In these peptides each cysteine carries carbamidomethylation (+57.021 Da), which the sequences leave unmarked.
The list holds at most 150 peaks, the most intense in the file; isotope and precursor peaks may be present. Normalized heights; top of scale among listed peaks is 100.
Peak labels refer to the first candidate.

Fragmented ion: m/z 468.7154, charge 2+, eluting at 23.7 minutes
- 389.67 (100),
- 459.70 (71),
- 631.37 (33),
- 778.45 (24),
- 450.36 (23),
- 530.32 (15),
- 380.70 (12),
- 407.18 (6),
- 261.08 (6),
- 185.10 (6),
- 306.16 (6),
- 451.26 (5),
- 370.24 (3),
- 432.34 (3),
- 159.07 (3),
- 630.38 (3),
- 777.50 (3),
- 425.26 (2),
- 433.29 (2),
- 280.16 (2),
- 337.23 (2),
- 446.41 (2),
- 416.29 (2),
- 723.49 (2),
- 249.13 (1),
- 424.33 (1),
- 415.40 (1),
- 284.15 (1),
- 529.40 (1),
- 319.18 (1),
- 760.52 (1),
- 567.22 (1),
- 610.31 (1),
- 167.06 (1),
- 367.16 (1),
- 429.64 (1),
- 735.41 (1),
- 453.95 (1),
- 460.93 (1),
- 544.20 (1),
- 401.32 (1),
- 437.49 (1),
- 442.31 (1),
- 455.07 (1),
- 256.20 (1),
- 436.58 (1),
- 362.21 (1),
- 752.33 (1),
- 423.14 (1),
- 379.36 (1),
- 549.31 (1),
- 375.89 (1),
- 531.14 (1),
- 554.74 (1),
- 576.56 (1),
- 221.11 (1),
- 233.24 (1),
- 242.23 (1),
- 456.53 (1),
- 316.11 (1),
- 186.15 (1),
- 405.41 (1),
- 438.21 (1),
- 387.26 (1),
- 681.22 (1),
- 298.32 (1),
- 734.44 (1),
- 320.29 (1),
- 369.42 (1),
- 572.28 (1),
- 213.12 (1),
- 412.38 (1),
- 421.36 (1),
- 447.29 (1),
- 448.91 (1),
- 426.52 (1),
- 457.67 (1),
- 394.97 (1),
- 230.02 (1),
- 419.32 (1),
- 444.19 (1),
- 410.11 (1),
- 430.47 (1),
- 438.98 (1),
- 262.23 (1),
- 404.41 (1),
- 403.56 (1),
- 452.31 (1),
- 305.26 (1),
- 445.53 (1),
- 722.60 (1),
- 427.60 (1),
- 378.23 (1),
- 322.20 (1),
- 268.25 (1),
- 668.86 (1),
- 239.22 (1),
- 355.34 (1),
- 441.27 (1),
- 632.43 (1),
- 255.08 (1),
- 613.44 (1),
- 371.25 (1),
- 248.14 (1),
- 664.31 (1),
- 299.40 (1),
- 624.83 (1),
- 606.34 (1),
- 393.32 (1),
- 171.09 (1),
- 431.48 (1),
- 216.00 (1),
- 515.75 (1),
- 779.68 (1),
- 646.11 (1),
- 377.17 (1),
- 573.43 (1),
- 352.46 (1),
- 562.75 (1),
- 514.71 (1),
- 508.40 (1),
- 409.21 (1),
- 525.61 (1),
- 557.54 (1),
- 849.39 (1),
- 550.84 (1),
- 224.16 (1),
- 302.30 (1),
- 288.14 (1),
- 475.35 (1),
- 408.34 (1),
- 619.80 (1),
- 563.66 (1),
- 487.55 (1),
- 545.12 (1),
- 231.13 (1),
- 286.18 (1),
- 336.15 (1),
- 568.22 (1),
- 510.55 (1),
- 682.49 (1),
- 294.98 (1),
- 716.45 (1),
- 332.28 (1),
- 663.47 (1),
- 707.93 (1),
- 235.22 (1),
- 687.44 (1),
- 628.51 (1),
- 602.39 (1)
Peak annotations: 389.67 y6²⁺, 459.70 parent-H2O²⁺, 631.37 y5, 778.45 y6, 530.32 y4, 380.70 y6-H2O²⁺, 407.18 b4, 185.10 y1, 306.16 b3, 370.24 y3, 159.07 b2, 425.26 y7²⁺, 531.14 y4 M+1, 632.43 y5 M+1, 371.25 y3 M+1, 408.34 b4 M+1
Interpretation: SAFTCNAR[Label:13C(6)15N(4)]
Estimated confidence: confident, 99%
Formula: C31[13C]6H59N9[15N]4O13S
Precursor mass error: +0.4 ppm
Share of listed intensity explained: 71%
Bond coverage: 6 of 7
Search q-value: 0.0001
Neutral mass: 935.416 Da

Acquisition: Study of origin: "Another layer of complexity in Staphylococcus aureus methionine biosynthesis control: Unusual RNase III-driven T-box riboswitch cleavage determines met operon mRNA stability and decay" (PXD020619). Derived from Staphylococcus aureus subsp. aureus str. Newman. The digestion used trypsin. Fragmentation used: CID. Fragment tolerance: 0.5 m/z.